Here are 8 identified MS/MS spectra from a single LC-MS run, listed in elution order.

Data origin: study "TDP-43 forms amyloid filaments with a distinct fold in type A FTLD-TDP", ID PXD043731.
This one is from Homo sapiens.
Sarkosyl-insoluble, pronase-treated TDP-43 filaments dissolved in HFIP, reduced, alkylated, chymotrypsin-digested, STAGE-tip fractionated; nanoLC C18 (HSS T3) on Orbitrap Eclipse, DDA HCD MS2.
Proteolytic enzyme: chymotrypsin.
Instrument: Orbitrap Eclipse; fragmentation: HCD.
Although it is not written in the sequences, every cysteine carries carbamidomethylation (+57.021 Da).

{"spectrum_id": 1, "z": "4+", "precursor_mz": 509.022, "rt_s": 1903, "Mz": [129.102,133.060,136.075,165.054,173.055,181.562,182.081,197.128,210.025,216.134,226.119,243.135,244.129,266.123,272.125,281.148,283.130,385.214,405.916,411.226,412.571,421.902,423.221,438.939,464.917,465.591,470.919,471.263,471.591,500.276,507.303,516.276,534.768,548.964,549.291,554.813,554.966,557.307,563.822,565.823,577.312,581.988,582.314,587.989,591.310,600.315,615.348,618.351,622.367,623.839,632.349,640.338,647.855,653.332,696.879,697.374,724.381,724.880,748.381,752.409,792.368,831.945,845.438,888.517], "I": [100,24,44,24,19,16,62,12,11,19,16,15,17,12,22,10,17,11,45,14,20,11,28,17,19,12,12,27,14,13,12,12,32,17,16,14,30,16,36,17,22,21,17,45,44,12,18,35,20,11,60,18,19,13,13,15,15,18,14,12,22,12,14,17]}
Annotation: y1 at 182.081 | y2 at 283.130 | y3 at 411.226 | y5 at 640.338 | y13 2+ at 724.381 | y15 2+ at 831.945 | y15 3+ at 554.966 | y16 3+ at 587.989 | b2 at 173.055 | b3 at 272.125 | b10 2+ at 500.276 | b14 2+ at 697.374 | a3 at 244.129 | imm Y at 136.075 | y13 2+ M+1 at 724.880
Candidate sequences: {"DGVVSKGDKIVSAHTQKTY": 0.99}
Share of listed intensity explained: 26%
From protein: Translation factor GUF1, mitochondrial (GUF1, Q8N442)

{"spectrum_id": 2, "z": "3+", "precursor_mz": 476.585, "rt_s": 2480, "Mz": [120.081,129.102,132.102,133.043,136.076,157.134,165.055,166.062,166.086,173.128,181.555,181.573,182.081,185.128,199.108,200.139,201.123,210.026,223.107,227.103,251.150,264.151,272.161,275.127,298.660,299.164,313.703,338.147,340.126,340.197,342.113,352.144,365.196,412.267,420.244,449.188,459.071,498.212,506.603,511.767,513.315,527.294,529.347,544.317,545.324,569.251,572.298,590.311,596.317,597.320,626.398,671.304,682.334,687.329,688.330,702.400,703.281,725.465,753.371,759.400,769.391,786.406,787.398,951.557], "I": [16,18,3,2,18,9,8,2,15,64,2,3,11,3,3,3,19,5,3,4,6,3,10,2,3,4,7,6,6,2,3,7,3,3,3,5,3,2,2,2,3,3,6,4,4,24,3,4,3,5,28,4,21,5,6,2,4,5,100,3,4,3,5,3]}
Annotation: y1 at 132.102 | y4 at 529.347 | y5 at 626.398 | y5 2+ at 313.703 | y6 at 725.465 | y8 at 951.557 | b3 at 340.126 | b6 at 703.281 | b6 2+ at 352.144
Candidate sequences: {"DSHHPEVPQRIL": 0.90}
Share of listed intensity explained: 12%
From protein: Protein deacetylase HDAC6 (HDAC6, Q9UBN7)

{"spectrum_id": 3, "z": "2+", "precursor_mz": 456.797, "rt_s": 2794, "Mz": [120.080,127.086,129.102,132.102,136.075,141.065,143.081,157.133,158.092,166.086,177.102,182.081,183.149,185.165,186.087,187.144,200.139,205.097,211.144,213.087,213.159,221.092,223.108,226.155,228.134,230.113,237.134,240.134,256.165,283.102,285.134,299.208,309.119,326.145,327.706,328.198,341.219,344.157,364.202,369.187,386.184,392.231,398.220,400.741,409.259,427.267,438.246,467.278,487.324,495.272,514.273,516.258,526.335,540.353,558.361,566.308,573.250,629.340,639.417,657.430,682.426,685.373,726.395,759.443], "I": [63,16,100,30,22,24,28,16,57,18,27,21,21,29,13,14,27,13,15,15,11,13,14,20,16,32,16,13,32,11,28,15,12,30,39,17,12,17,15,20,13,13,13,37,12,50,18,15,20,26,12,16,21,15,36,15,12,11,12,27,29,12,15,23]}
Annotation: y1 at 132.102 | y4 at 487.324 | y5 at 558.361 | y6 at 657.430 | b2 at 143.081 | b3 at 256.165 | b7 at 682.426 | y2-H2O at 213.159 | y3-H2O at 341.219
Candidate sequences: {"AAIVAKQVL": 0.90}
Share of listed intensity explained: 16%
From protein: Large ribosomal subunit protein uL13 (RPL13A, P40429)

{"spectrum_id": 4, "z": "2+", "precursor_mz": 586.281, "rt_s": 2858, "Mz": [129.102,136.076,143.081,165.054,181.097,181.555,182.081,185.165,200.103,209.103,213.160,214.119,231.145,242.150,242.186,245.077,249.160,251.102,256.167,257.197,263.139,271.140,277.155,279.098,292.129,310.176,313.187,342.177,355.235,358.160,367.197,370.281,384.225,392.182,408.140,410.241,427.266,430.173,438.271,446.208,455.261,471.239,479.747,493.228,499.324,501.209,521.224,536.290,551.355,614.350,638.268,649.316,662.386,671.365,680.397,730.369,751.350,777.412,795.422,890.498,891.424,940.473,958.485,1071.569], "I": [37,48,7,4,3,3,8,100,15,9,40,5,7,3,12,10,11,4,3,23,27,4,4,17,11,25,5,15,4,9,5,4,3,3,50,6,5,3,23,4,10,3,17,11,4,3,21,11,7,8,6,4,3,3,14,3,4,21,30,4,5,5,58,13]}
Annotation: y2 at 263.139 | b2 at 209.103 | b4 at 501.209 | b5 at 638.268 | b6 at 751.350 | b8-H2O 2+ at 446.208 | imm Y at 136.076
Candidate sequences: {"AHYEHLGTPF": 0.90}
Share of listed intensity explained: 12%
From protein: NCK-interacting protein with SH3 domain (NCKIPSD, Q9NZQ3)

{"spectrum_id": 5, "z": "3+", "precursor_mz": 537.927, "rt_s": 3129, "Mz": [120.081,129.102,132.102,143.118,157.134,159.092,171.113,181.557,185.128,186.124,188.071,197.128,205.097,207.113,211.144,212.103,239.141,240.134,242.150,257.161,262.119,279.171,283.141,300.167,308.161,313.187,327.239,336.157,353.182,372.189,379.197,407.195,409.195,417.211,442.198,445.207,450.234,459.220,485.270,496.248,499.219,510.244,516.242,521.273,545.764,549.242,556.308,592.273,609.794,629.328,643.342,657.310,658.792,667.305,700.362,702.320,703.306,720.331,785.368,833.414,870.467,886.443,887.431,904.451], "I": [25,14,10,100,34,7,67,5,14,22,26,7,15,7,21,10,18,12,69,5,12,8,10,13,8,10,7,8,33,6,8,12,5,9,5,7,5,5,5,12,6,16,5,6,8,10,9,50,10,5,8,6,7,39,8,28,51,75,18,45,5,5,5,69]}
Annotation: y1 at 132.102 | y2 at 279.171 | b3 at 409.195 | b5 at 657.310 | b6 at 785.368 | b8 2+ at 510.244 | b9 2+ at 545.764 | b10 2+ at 609.794 | b11 2+ at 667.305 | b11-NH3 2+ at 658.792 | imm F at 120.081
Candidate sequences: {"DRHFTQPHAQDFL": 0.90}
Share of listed intensity explained: 13%
From protein: Malonate--CoA ligase ACSF3, mitochondrial (ACSF3, Q4G176)
Likely co-fragmented peptide: GIAIQKDSGW/2 at m/z 537.78, with b2 at 171.113 | y1 at 205.097 | b3 at 242.150 | y2 at 262.119 | y5 at 592.273 | y6 at 720.331 | y7 at 833.414 | b9 at 870.467 | y8 at 904.451

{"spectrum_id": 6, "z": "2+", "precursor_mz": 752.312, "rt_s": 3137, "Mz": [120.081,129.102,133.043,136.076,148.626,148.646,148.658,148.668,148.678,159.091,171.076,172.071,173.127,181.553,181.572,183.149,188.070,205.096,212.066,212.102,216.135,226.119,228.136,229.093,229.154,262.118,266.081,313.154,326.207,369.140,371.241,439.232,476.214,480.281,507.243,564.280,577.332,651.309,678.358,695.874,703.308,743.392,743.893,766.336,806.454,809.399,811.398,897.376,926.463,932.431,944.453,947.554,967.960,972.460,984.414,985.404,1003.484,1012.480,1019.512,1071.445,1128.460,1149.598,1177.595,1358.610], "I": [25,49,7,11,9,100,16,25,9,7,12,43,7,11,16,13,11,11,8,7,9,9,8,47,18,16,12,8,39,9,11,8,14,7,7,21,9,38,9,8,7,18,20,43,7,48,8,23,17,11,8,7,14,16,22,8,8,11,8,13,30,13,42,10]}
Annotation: y1 at 205.096 | y2 at 262.118 | y5 at 564.280 | y6 at 651.309 | y7 at 766.336 | y8 at 897.376 | y9 at 984.414 | y10 at 1071.445 | y11 at 1128.460 | b2 at 172.071 | b3 at 229.093 | b3-NH3 at 212.066 | imm F at 120.081 | imm W at 159.091
Candidate sequences: {"NGGFGSSMDSKSSGW": 0.99}
Share of listed intensity explained: 31%
From protein: TAR DNA-binding protein 43 (TARDBP, Q13148)

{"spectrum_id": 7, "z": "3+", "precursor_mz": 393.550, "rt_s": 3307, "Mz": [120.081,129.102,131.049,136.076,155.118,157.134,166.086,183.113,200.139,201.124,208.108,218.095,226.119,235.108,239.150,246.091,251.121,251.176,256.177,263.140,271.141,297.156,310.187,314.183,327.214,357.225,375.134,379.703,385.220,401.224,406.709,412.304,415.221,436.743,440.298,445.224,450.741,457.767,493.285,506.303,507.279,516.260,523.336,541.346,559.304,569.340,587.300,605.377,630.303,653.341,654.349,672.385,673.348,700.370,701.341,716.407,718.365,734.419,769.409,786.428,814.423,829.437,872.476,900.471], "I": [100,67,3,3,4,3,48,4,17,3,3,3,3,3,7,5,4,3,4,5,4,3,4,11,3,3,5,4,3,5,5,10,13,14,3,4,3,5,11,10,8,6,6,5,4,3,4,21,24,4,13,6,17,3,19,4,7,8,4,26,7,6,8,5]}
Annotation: y1 at 166.086 | y5 at 605.377 | y6 at 734.419 | b2 at 200.139 | b3 at 314.183 | b4 at 445.224 | b7 at 829.437 | b7 2+ at 415.221 | b8 at 900.471 | b8 2+ at 450.741 | b9 2+ at 507.279 | y6-H2O at 716.407 | b2-NH3 at 183.113 | b3-NH3 at 297.156 | b7-NH3 2+ at 406.709 | a8 at 872.476 | int(NM-CO) at 218.095 | int(NM) at 246.091 | int(VR) at 256.177 | int(VRA) at 327.214 | int(NME) at 375.134 | int(EVR) at 385.220 | int(VRAI) at 440.298 | int(MEVR) at 516.260 | imm F at 120.081
Candidate sequences: {"AKNMEVRAIF": 0.99}
Share of listed intensity explained: 47%
From protein: 2',3'-cyclic-nucleotide 3'-phosphodiesterase (CNP, P09543)

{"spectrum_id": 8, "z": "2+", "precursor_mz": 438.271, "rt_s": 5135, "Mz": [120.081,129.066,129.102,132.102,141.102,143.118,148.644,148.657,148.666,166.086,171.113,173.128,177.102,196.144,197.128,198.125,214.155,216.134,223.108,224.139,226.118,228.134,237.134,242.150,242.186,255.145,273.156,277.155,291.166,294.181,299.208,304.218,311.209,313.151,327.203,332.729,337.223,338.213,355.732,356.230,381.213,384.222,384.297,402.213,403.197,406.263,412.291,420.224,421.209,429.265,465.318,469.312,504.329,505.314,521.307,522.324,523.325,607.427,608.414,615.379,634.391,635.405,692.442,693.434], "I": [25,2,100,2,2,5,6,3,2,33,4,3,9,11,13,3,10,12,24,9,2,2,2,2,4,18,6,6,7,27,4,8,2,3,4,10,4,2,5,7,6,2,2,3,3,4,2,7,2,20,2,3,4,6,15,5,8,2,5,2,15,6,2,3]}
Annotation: y1 at 166.086 | y2 at 223.108 | y5 at 521.307 | y6 at 634.391 | b2 at 242.150 | b7 2+ at 355.732 | b2-H2O at 224.139 | b3-H2O at 337.223 | b4-H2O at 465.318 | b5-NH3 at 523.325 | b7-H2O at 692.442 | b7-NH3 at 693.434 | a2 at 214.155 | precursor-H2O 2+ at 429.265 | int(GLG) at 228.134 | int(LKG) at 299.208 | int(KGLG) at 356.230 | int(LLKG) at 412.291 | imm F at 120.081
Candidate sequences: {"QLLKGLGF": 0.99}
Share of listed intensity explained: 36%
From protein: Cyclin-dependent kinase 5 (CDK5, Q00535)